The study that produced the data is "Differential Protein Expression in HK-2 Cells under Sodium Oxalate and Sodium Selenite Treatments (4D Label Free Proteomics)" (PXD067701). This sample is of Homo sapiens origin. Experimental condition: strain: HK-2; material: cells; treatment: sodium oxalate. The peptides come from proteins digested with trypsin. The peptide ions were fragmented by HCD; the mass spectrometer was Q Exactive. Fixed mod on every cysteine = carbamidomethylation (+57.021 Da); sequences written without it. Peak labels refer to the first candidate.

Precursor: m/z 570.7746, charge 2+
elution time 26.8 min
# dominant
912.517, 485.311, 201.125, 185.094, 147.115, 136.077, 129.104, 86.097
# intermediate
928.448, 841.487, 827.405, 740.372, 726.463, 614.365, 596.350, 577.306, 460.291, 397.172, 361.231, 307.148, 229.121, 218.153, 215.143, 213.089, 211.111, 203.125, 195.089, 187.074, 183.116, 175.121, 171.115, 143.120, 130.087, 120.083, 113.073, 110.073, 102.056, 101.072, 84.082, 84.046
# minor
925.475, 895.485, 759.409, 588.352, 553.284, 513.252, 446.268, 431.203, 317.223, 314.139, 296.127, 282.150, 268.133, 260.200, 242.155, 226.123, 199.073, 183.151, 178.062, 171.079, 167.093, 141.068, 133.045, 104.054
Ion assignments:
201.125,y2-NH3
136.077,immonium Y
147.115,y1
185.094,a2
129.104,y1-H2O
827.405,y7
84.082,immonium K-NH3
928.448,y8
84.046,immonium E-H2O
213.089,b2
130.087,y1-NH3
218.153,y2
740.372,y6
102.056,immonium E
577.306,y5
317.223,y3
314.139,b3
296.127,b3-H2O
104.054,immonium M
431.203,internal MEVA
513.252,y9^2+
446.268,y4
Best match: DPTSYMEVAK - very strong
Mods: none
Mass error: +15.6 ppm
Taxon: Homo sapiens
Neutral mass: 1139.535 Da
Residues the ladder does not order: none